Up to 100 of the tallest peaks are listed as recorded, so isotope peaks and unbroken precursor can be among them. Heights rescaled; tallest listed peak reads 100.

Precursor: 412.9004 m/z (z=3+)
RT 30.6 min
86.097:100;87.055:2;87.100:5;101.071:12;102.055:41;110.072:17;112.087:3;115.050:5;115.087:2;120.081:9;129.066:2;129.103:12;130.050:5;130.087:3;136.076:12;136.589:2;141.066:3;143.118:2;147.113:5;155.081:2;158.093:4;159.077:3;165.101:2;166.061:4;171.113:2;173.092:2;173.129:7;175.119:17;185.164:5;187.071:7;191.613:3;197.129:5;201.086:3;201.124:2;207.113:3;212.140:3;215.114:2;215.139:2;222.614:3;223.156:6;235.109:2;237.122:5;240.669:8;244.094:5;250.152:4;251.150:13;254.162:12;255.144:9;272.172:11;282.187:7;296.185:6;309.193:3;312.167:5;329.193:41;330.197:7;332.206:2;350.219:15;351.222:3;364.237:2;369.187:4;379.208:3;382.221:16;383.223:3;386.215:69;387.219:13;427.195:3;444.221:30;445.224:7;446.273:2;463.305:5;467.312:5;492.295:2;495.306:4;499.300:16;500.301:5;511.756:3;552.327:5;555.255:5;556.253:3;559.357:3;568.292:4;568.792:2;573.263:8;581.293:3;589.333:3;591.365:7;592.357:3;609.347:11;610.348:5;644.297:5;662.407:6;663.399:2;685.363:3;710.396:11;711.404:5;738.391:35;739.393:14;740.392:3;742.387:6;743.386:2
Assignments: 175.119 y1; 272.172 y2; 136.589 y2^2; 329.193 y3; 165.101 y3^2; 386.215 y4; 499.300 y5; 250.152 y5^2; 685.363 y7; 742.387 y8; 254.162 b2; 382.221 b3; 191.613 b3^2; 495.306 b4; 552.327 b5; 609.347 b6; 738.391 b7; 158.093 y1-17; 255.144 y2-17; 312.167 y3-17; 369.187 y4-17; 467.312 a4; 710.396 a7; 87.055 int GG-28; 115.050 int GG; 143.118 int IG-28; 155.081 int GP; 159.077 int GE-28; 171.113 int IG; 187.071 int GE; 244.094 int GGE; 86.097 imm. L/I; 101.071 imm. Q; 102.055 imm. E; 112.087 imm. R-17; 87.100 imm. L/I isotope; 330.197 y3 isotope; 383.223 b3 isotope; 387.219 y4 isotope; 500.301 y5 isotope; 610.348 b6 isotope; 711.404 a7 isotope; 739.393 b7 isotope; 740.392 b7 2nd isotope; 743.386 y8 isotope
Peptide call: RPQIGGELGGPR
P(correct): 99%
Chemical formula: C52H89N19O16
Theoretical neutral mass: 1235.6735 Da
Precursor error: +4.8 ppm
Precursor neutral mass: 1235.679 Da
Order not fixed by the main ion series: R1-P2

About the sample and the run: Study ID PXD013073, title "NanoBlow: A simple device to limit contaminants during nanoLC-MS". Taxonomy: Mus musculus. Experimental condition: material: brain tryptic digest; dose: 100 ng peptide injected. Enzyme: trypsin. The spectra come from Q Exactive, and fragmentation was by HCD.